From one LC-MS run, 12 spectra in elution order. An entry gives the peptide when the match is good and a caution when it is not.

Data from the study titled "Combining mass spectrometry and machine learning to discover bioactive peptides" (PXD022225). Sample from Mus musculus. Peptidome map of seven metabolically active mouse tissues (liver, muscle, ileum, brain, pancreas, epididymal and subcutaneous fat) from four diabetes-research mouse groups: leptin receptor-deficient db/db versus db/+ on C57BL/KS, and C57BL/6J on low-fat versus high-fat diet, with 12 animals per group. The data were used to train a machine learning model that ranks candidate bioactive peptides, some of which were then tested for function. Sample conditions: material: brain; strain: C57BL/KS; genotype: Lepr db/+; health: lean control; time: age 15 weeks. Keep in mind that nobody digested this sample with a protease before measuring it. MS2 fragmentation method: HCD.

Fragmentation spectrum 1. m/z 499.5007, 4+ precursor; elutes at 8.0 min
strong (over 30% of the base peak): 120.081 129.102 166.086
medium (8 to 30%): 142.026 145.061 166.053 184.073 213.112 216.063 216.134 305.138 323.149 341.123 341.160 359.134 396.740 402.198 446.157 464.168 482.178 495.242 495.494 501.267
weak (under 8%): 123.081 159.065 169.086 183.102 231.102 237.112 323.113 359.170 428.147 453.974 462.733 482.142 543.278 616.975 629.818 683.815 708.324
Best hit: SGKEVKGEEKGENQNSKF - 90%
Modified residues: none; Molecular formula: C83H135N25O32; Protein match: Secretogranin-1 (Chgb, P16014); Location: 64-81; Residues the ladder does not order: S1-G2, K3-E4, G7-E12, N13-K17
Fragment assignments:
| m/z | ion |
|---|---|
| 166.09 | y1 |
| 683.82 | y12²⁺ |
| 145.06 | b2 |
| 402.20 | b4 |
| 501.27 | b5 |
| 629.82 | b12²⁺ |
| 495.24 | precursor-NH3⁴⁺ |
| 120.08 | imm(F) |
| 495.49 | precursor-NH3⁴⁺ M+1 |

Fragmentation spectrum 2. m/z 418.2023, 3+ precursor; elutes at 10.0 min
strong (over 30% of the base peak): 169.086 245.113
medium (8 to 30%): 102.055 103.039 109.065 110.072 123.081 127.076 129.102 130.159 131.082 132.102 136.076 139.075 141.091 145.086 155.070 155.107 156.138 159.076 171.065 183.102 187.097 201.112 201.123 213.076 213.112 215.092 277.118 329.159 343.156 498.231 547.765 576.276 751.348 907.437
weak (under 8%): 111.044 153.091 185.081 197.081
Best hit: TGVEEGARAHPE - 90%
Modified residues: none; Molecular formula: C51H81N17O20; Protein match: Disintegrin and metalloproteinase domain-containing protein 10 (Adam10, O35598); Location: 188-199; Residues the ladder does not order: E4-H10, P11-E12
Fragment assignments:
| m/z | ion |
|---|---|
| 245.11 | y2 |
| 498.23 | y9²⁺ |
| 547.77 | y10²⁺ |
| 576.28 | y11²⁺ |
| 159.08 | b2 |
| 131.08 | a2 |
| 102.06 | imm(E) |
| 110.07 | imm(H) |

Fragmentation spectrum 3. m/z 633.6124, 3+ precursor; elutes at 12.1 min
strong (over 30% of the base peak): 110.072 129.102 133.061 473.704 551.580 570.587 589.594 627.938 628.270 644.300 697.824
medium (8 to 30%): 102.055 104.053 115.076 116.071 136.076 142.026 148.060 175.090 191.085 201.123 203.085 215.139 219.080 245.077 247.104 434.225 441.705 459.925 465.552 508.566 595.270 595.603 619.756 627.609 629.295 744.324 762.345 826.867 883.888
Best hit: DLGRSDAREGAEHEEGGN - 90%
Modified residues: none; Molecular formula: C73H115N27O33; Protein match: Peptidyl-glycine alpha-amidating monooxygenase (Pam, P97467); Location: 438-455; Residues the ladder does not order: L2-D6, A7-E12
Fragment assignments:
| m/z | ion |
|---|---|
| 133.06 | y1 |
| 247.10 | y3 |
| 628.27 | y12²⁺ |
| 595.27 | y17³⁺ |
| 644.30 | b6 |
| 629.30 | b12²⁺ |
| 697.82 | b13²⁺ |
| 762.35 | b14²⁺ |
| 826.87 | b15²⁺ |
| 883.89 | b17²⁺ |
| 619.76 | y12-NH3²⁺ |
| 201.12 | a2 |
| 627.61 | precursor-H2O³⁺ |
| 627.94 | precursor-NH3³⁺ |
| 102.06 | imm(E) |
| 110.07 | imm(H) |
| 595.60 | y17³⁺ M+1 |

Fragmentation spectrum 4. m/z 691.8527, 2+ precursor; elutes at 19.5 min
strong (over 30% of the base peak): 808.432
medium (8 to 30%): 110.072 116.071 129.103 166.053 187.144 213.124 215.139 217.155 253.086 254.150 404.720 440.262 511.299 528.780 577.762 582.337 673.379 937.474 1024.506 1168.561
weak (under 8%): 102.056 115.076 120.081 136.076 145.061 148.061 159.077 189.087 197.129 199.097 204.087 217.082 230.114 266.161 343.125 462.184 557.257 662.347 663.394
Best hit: LTGSSEPEAAPAPR - 99%
Modified residues: none; Molecular formula: C58H95N17O22; Protein match: ProSAAS (Pcsk1n, Q9QXV0); Location: 201-214; Residues the ladder does not order: L1-T2, G3-S4, P7-E8, P11-R14
Fragment assignments:
| m/z | ion |
|---|---|
| 440.26 | y4 |
| 511.30 | y5 |
| 582.34 | y6 |
| 808.43 | y8 |
| 404.72 | y8²⁺ |
| 937.47 | y9 |
| 1024.51 | y10 |
| 1168.56 | y12 |
| 215.14 | b2 |
| 197.13 | b2-H2O |
| 254.15 | b3-H2O |
| 557.26 | b6-H2O |
| 187.14 | a2 |
| 145.06 | internal-GS |
| 159.08 | internal-TG |
| 189.09 | internal-SE-CO |
| 217.08 | internal-SE |
| 102.06 | imm(E) |

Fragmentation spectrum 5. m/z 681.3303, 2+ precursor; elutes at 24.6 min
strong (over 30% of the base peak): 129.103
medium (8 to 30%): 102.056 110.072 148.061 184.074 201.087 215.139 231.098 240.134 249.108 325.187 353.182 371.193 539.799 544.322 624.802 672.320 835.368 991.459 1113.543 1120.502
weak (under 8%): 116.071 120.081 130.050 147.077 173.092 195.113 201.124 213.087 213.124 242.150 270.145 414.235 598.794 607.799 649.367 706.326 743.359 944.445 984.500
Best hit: (+42.01)-AKEGVEKAEETE - 99%
Modified residues: acetylation on the N-terminus; Molecular formula: C56H92N14O25; Protein match: Synaptic vesicle membrane protein VAT-1 homolog-like (Vat1l, Q80TB8); Location: 2-13; Residues the ladder does not order: G4-V5, K7-E9
Fragment assignments:
| m/z | ion |
|---|---|
| 148.06 | y1 |
| 249.11 | y2 |
| 706.33 | y6 |
| 835.37 | y7 |
| 991.46 | y9 |
| 1120.50 | y10 |
| 624.80 | y11²⁺ |
| 242.15 | b2 |
| 371.19 | b3 |
| 984.50 | b9 |
| 1113.54 | b10 |
| 607.80 | b11²⁺ |
| 130.05 | y1-H2O |
| 231.10 | y2-H2O |
| 353.18 | b3-H2O |
| 598.79 | b11-H2O²⁺ |
| 672.32 | precursor-H2O²⁺ |
| 173.09 | internal-AE-CO |
| 201.09 | internal-AE |
| 414.24 | internal-KEGV |
| 102.06 | imm(E) |

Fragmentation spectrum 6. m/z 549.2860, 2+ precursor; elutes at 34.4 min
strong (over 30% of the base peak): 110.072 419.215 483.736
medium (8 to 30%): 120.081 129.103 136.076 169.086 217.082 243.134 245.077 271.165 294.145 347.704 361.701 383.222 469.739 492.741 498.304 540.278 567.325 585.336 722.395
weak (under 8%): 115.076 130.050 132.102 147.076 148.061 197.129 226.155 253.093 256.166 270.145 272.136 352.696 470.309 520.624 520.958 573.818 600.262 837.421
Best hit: RDLISHDEL - 99%
Modified residues: none; Molecular formula: C46H76N14O17; Protein match: Translationally-controlled tumor protein (Tpt1, P63028); Location: 5-13; Residues the ladder does not order: R1-D2
Fragment assignments:
| m/z | ion |
|---|---|
| 132.10 | y1 |
| 600.26 | y5 |
| 272.14 | b2 |
| 498.30 | b4 |
| 585.34 | b5 |
| 722.40 | b6 |
| 361.70 | b6²⁺ |
| 837.42 | b7 |
| 419.22 | b7²⁺ |
| 483.74 | b8²⁺ |
| 243.13 | y2-H2O |
| 567.33 | b5-H2O |
| 352.70 | b6-H2O²⁺ |
| 470.31 | a4 |
| 540.28 | precursor-H2O²⁺ |
| 217.08 | internal-DE-CO |
| 245.08 | internal-DE |
| 253.09 | internal-HD |
| 110.07 | imm(H) |

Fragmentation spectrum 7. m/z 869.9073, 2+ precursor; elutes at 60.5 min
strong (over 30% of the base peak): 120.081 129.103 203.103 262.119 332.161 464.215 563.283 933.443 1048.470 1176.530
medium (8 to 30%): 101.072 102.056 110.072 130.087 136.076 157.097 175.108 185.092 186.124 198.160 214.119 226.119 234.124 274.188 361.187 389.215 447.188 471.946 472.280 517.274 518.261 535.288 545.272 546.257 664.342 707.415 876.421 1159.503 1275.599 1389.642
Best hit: TTFNVQDGPDFQDRV - 99%
Modified residues: none; Molecular formula: C75H111N21O27; Protein match: Thioredoxin, mitochondrial (Txn2, P97493); Location: 60-74; Residues the ladder does not order: P9-D10, R14-V15
Fragment assignments:
| m/z | ion |
|---|---|
| 274.19 | y2 |
| 389.22 | y3 |
| 517.27 | y4 |
| 664.34 | y5 |
| 876.42 | y7 |
| 933.44 | y8 |
| 1048.47 | y9 |
| 1176.53 | y10 |
| 1275.60 | y11 |
| 1389.64 | y12 |
| 203.10 | b2 |
| 464.22 | b4 |
| 563.28 | b5 |
| 1159.50 | y10-NH3 |
| 185.09 | b2-H2O |
| 332.16 | b3-H2O |
| 447.19 | b4-NH3 |
| 545.27 | b5-H2O |
| 546.26 | b5-NH3 |
| 175.11 | a2 |
| 535.29 | a5 |
| 186.12 | internal-NV-CO |
| 214.12 | internal-NV |
| 234.12 | internal-FN-CO |
| 262.12 | internal-FN |
| 361.19 | internal-FNV |
| 101.07 | imm(Q) |
| 120.08 | imm(F) |

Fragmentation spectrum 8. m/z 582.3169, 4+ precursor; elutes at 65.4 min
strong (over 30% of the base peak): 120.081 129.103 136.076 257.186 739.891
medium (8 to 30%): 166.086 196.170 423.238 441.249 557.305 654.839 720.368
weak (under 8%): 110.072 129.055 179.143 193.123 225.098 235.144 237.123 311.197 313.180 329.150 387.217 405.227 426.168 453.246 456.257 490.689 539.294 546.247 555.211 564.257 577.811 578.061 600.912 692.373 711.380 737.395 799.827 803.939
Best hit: RDLATYKGLFPENFTRRLE - 90%
Modified residues: none; Molecular formula: C105H164N30O30; Residues the ladder does not order: R1-A4, F10-E19
Fragment assignments:
| m/z | ion |
|---|---|
| 654.84 | y10²⁺ |
| 711.38 | y11²⁺ |
| 739.89 | y12²⁺ |
| 803.94 | y13²⁺ |
| 456.26 | b4 |
| 557.31 | b5 |
| 720.37 | b6 |
| 453.25 | b8²⁺ |
| 539.29 | b5-H2O |
| 692.37 | a6 |
| 577.81 | precursor-H2O⁴⁺ |
| 578.06 | precursor-NH3⁴⁺ |
| 387.22 | internal-FTR-H2O |
| 405.23 | internal-FTR |
| 120.08 | imm(F) |
| 136.08 | imm(Y) |

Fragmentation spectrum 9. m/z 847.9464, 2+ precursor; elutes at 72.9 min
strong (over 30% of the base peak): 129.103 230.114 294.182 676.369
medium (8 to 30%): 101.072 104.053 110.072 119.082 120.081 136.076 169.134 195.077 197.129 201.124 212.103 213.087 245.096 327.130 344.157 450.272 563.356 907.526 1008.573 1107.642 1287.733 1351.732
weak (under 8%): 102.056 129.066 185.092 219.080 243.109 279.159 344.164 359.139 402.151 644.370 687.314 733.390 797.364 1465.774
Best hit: TQNPM(+15.99)VTGTSVLGVKF - 99%
Modified residues: oxidation on M5; Molecular formula: C74H123N19O24S; Protein match: Proteasome subunit beta type-4 (Psmb4, P99026); Location: 46-61; Residues the ladder does not order: T1-Q2, P4-M5, G8-V11, G13-V14, K15-F16
Fragment assignments:
| m/z | ion |
|---|---|
| 294.18 | y2 |
| 450.27 | y4 |
| 563.36 | y5 |
| 907.53 | y9 |
| 1008.57 | y10 |
| 1107.64 | y11 |
| 1351.73 | y13 |
| 676.37 | y13²⁺ |
| 1465.77 | y14 |
| 733.39 | y14²⁺ |
| 230.11 | b2 |
| 344.16 | b3 |
| 687.31 | b6 |
| 1287.73 | y13-CH4SO |
| 644.37 | y13-CH4SO²⁺ |
| 212.10 | b2-H2O |
| 213.09 | b2-NH3 |
| 327.13 | b3-NH3 |
| 201.12 | internal-VT |
| 243.11 | internal-QN |
| 245.10 | internal-PM(+15.99) |
| 344.16 | internal-PM(+15.99)V |
| 359.14 | internal-NPM(+15.99) |
| 101.07 | imm(Q) |
| 104.05 | imm(M) |
| 120.08 | imm(F) |

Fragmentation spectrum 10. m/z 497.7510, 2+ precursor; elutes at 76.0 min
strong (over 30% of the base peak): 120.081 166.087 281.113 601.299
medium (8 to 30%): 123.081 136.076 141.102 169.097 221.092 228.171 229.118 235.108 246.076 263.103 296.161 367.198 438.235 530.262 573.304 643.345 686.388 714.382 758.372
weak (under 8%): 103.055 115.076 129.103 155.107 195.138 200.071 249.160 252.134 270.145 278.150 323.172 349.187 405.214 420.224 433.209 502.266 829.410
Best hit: APPTAYIDF - 99%
Modified residues: none; Molecular formula: C48H67N9O14; Protein match: Triosephosphate isomerase (Tpi1, P17751); Location: 43-51; Residues the ladder does not order: A1-P2, P3-T4
Fragment assignments:
| m/z | ion |
|---|---|
| 166.09 | y1 |
| 281.11 | y2 |
| 169.10 | b2 |
| 367.20 | b4 |
| 438.24 | b5 |
| 601.30 | b6 |
| 714.38 | b7 |
| 829.41 | b8 |
| 263.10 | y2-H2O |
| 349.19 | b4-H2O |
| 420.22 | b5-H2O |
| 141.10 | a2 |
| 573.30 | a6 |
| 686.39 | a7 |
| 229.12 | internal-ID |
| 235.11 | internal-AY |
| 252.13 | internal-PTA-H2O |
| 270.15 | internal-PTA |
| 278.15 | internal-PPT-H2O |
| 296.16 | internal-PPT |
| 433.21 | internal-PTAY |
| 530.26 | internal-PPTAY |
| 643.35 | internal-PPTAYI |
| 120.08 | imm(F) |
| 136.08 | imm(Y) |

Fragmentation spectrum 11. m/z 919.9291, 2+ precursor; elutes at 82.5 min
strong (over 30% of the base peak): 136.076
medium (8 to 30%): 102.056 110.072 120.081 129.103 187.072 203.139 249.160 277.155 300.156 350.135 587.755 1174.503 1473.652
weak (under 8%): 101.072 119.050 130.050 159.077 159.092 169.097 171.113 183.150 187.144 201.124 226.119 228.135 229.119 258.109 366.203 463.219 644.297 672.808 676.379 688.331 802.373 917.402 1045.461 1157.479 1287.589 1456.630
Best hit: APYENLNDQELGEYLA - 99%
Modified residues: none; Molecular formula: C81H119N19O30; Protein match: Secretogranin-2 (Scg2, Q03517); Location: 494-509; Residues the ladder does not order: A1-P2, Y3-L6, G12-E13, L15-A16
Fragment assignments:
| m/z | ion |
|---|---|
| 203.14 | y2 |
| 366.20 | y3 |
| 169.10 | b2 |
| 688.33 | b6 |
| 802.37 | b7 |
| 917.40 | b8 |
| 1045.46 | b9 |
| 1174.50 | b10 |
| 1287.59 | b11 |
| 1473.65 | b13 |
| 1157.48 | b10-NH3 |
| 1456.63 | b13-NH3 |
| 159.08 | internal-GE-CO |
| 171.11 | internal-LG |
| 187.07 | internal-GE |
| 228.14 | internal-NL |
| 249.16 | internal-YL-CO |
| 258.11 | internal-QE |
| 277.16 | internal-YL |
| 300.16 | internal-ELG |
| 350.14 | internal-GEY |
| 463.22 | internal-LGEY |
| 101.07 | imm(Q) |
| 102.06 | imm(E) |
| 136.08 | imm(Y) |

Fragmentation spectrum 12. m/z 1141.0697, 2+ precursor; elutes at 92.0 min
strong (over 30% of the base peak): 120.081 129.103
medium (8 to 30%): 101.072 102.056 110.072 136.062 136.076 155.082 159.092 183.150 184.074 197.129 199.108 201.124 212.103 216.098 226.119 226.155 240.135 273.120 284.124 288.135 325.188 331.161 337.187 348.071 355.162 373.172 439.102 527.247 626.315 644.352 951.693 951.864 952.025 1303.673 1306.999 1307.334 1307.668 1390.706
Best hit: TNGAFTGEISPGM(+15.99)IKDLGATWV - 60% / other - 40%
Fragment assignments:
| m/z | ion |
|---|---|
| 1303.67 | y12 |
| 1390.71 | y13 |
| 216.10 | b2 |
| 273.12 | b3 |
| 102.06 | imm(E) |
| 120.08 | imm(F) |
| 159.09 | imm(W) |